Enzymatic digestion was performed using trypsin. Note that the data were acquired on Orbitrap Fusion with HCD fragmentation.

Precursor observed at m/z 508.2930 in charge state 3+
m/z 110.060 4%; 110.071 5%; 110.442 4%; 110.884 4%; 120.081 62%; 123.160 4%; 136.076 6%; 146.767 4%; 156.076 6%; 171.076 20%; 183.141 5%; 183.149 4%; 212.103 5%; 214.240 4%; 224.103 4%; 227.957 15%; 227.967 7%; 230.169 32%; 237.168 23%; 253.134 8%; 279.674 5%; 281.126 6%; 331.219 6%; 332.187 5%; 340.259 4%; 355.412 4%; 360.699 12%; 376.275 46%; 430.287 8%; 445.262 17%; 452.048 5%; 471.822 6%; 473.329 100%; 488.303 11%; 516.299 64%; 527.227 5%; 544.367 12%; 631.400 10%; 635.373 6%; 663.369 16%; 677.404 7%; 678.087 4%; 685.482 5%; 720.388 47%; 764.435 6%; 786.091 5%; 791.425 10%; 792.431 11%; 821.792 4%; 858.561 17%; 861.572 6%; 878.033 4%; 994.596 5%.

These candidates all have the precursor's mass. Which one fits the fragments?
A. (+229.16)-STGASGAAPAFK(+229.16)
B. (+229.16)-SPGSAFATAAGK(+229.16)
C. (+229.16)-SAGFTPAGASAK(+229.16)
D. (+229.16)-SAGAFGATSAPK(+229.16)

D, which is (+229.16)-SAGAFGATSAPK(+229.16). b and y ions matched in the spectrum: 1 for A, 1 for B, 2 for C and 10 for D.

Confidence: 0.99
Fragment assignments:
120.081,immonium F
230.169,cleaved tag
237.168,y2²⁺
376.275,y1
445.262,b3
473.329,y2
488.303,a4
516.299,b4
544.367,y3
631.400,y4
635.373,a5
663.369,b5
720.388,b6
791.425,b7